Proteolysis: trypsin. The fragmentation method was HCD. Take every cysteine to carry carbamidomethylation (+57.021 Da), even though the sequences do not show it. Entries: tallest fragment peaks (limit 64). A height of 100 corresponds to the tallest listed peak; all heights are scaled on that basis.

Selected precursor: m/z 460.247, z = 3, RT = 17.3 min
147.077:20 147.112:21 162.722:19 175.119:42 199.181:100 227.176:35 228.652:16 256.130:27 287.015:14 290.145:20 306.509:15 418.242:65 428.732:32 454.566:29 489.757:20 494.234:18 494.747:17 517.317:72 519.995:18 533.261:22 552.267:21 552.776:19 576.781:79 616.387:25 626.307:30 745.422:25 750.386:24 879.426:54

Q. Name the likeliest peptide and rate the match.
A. IISSVEQKEMSK, 0.99

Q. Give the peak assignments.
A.
ion	m/z
y1	147.112
y4	494.234
y6	750.386
y7	879.426
y8^2	489.757
y9^2	533.261
y10^2	576.781
b2	227.176
a2	199.181
prec-17^3	454.566